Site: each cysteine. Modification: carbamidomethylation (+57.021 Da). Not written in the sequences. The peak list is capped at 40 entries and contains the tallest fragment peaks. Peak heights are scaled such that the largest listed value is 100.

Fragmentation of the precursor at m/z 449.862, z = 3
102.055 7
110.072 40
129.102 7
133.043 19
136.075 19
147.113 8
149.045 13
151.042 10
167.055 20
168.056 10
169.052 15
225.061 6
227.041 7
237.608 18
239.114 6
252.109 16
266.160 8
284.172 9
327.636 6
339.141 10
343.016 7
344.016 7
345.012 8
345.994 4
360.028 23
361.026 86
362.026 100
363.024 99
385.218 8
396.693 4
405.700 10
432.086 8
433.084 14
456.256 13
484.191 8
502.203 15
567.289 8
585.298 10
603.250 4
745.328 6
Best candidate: HNSYTCEATHK
Probability correct: 99%
Could also be: nothing close
Elemental formula: C55H82N18O20S
Theoretical neutral mass: 1346.5673 Da
Bond coverage: 9 of 10
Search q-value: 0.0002
Assignments: 102.055 is E immonium | 110.072 is H immonium | 129.102 is y1-H2O | 133.043 is C(cam) immonium | 136.075 is Y immonium | 147.113 is y1 | 252.109 is b2 | 266.160 is y2-H2O | 284.172 is y2 | 339.141 is b3 | 385.218 is y3 | 456.256 is y4 | 484.191 is b4-H2O | 502.203 is b4 | 567.289 is y5-H2O | 585.298 is y5 | 603.250 is b5 | 745.328 is y6

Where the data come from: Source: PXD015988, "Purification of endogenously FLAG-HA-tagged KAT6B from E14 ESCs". Taxon: Mus musculus. Recorded for this sample: strain: E14 embryonic stem cells; material: nuclear extract; genotype: endogenous N-terminal FLAG-HA-tagged Kat6b; treatment: FLAG affinity purification, bait KAT6B; extract: anti-FLAG pull-down eluate, in-gel trypsin digest. Digestion of the proteins employed trypsin. MS2 spectra: HCD, acquired on Orbitrap Fusion Lumos.